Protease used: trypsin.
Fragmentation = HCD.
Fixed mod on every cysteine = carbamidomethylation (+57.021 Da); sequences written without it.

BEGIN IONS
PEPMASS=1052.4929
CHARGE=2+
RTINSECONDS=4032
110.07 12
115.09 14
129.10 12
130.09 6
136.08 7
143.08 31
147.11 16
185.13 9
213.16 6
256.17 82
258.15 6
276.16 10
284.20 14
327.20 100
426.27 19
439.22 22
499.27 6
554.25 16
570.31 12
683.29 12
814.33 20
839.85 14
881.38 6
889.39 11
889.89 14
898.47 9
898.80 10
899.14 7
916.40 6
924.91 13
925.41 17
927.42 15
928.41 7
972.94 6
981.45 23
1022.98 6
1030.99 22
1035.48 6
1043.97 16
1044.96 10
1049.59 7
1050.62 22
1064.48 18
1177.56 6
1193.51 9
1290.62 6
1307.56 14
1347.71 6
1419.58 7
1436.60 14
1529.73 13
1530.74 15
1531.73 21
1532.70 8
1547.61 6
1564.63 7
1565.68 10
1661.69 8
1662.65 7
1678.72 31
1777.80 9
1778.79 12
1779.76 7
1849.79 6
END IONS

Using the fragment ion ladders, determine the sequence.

Neutral precursor mass: 2102.971 Da, from m/z 1052.4929 at charge 2+.

Starting from water plus a proton (19.018), the y series reads from the C-terminus:
y1 147.11: +128.09 = K
y2 276.16: +129.05 = E
y3 439.22: +163.06 = Y
y4 554.25: +115.03 = D
y5 683.29: +129.04 = E
y6 814.33: +131.04 = M
y7 927.42: +113.09 = L/I
y8 1064.48: +137.06 = H
y9 1193.51: +129.03 = E
y10 1307.56: +114.05 = N
y11 1436.60: +129.04 = E
y13 1678.72: +242.12 = tentatively E + L/I, or K + N, or N + Q, order unknown
y14 1777.80: +99.08 = V
Gap from the last y ion to MH+: 326.18 = a gap (residues unknown)

b series | from N-terminus | start H+ (1.007):
b ion 143.08: +142.07 = possibly A + A
b ion 256.17: +113.09 = L/I
b ion 327.20: +71.03 = A
b ion 426.27: +99.07 = V
b ion 1177.56: +751.29 = a gap (residues unknown)

These singly charged ions give only part of the sequence: <gap 142.07>LAV<gap 242.12>ENEHLMEDYEK. L is written for L/I.

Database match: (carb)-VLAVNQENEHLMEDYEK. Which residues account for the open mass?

142.07 = (carb)-V (calculated 142.074)
242.12 = NQ (calculated 242.102)
Its calculated mass is 2102.958 Da, and the precursor gives 2102.971.

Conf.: 99%
Fragment ions: 147.11 (y_1), 276.16 (y_2), 439.22 (y_3), 554.25 (y_4), 683.29 (y_5), 814.33 (y_6), 927.42 (y_7), 1064.48 (y_8), 1193.51 (y_9), 1307.56 (y_10), 1436.60 (y_11), 1678.72 (y_13), 839.85 (y_13 2+), 1777.80 (y_14), 889.39 (y_14 2+), 924.91 (y_15 2+), 981.45 (y_16 2+), 143.08 (b_1), 256.17 (b_2), 327.20 (b_3), 426.27 (b_4), 1177.56 (b_10), 129.10 (y_1-H2O), 130.09 (y_1-NH3), 258.15 (y_2-H2O), 1419.58 (y_11-NH3), 1661.69 (y_13-NH3), 916.40 (y_15-NH3 2+), 972.94 (y_16-NH3 2+), 1532.70 (b_13-H2O), 115.09 (a_1), 1043.97 (parent-NH3 2+), 185.13 (int LA), 284.20 (int LAV), 110.07 (Imm-H), 136.08 (Imm-Y), 889.89 (y_14 2+ isotope), 925.41 (y_15 2+ isotope), 1778.79 (y_14 isotope)